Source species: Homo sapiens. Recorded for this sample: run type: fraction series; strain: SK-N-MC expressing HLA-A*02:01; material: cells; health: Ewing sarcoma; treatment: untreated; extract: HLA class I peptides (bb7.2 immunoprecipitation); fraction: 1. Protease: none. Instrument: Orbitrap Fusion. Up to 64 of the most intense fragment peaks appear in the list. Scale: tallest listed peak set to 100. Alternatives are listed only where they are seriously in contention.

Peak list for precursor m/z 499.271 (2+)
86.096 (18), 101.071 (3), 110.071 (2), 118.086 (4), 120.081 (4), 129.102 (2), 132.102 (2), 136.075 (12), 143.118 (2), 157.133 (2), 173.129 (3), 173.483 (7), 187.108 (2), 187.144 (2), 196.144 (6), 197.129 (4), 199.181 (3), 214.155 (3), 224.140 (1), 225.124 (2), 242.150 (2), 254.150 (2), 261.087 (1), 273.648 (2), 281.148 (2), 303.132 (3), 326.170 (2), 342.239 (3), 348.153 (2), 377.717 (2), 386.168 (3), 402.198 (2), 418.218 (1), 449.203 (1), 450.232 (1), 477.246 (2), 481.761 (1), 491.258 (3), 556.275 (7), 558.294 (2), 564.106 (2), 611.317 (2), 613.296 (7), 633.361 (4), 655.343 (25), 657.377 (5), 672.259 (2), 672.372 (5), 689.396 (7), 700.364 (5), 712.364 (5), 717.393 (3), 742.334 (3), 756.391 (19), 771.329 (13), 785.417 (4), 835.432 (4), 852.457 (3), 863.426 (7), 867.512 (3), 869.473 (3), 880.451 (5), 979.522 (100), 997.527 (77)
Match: QLTFGIGYV
Confidence in the match: confident, 98%
Modified residues: none; Backbone bonds with an ion: 5 of 8; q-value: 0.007; Protein match: E3 ubiquitin-protein ligase RNF139 (RNF139, Q8WU17); Taxon: Homo sapiens; Neutral mass: 996.527 Da; Residues whose order the peaks leave open: F4-G7
Annotation: parent (997.527); y6 (655.343); y7 (756.391); immonium L/I (86.096); immonium Y (136.075); b8-NH3 (863.426); a7 (689.396); b8 (880.451); b7-NH3 (700.364); immonium F (120.081); y1 (118.086); b7 (717.393); a8 (852.457); y8 (869.473); a2 (214.155); a1 (101.071); b3-NH3 (326.170); b2 (242.150); b2-NH3 (225.124); y2 (281.148); b2-H2O (224.140)